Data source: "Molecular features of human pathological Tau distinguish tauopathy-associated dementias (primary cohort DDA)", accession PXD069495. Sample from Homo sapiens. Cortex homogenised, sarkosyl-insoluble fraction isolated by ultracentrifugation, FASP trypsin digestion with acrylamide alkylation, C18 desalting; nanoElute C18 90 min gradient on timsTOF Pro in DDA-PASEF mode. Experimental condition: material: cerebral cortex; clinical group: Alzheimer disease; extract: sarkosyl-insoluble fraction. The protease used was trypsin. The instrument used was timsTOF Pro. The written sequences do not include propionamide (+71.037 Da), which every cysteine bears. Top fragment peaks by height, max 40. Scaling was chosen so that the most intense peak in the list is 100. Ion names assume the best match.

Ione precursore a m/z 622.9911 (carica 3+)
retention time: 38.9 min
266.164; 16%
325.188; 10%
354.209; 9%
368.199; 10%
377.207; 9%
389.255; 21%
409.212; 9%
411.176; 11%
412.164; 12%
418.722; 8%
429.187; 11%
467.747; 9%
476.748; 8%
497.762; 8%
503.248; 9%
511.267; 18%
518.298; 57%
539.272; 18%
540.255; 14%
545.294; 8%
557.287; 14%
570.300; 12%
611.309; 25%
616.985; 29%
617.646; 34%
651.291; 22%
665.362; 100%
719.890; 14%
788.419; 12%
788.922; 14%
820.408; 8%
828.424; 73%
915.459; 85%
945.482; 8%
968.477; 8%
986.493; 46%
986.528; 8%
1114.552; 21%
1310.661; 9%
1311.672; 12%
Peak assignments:
y3: 389.26
y4: 518.30
y5: 665.36
y6: 828.42
y7: 915.46
y8: 986.49
y9: 1114.55
y11: 1310.66
y12++: 719.89
y13++: 788.42
b3: 429.19
b4: 557.29
b6++: 377.21
b8++: 476.75
y8-H2O: 968.48
b3-H2O: 411.18
b3-NH3: 412.16
b4-H2O: 539.27
b4-NH3: 540.26
b6-H2O++: 368.20
b8-H2O++: 467.75
b9-H2O++: 511.27
precursor-H2O+++: 616.99
HK internal: 266.16
PVQ internal: 325.19
y13++ isotope: 788.92
y11 isotope: 1311.67
Candidates: {"QYHKPVQASYFETLR": "firm, 99%"}
Formula: C86H127N23O24; Calculated monoisotopic mass: 1865.9424 Da; Precursor mass error: +4.8 ppm; Intensity explained: 80%; Bond coverage: 10 of 14; Protein match: Diphosphoinositol polyphosphate phosphohydrolase 1 (NUDT3, O95989); Taxon: Homo sapiens; Observed mass: 1865.951 Da; Peptide ends: one end was not made by the enzyme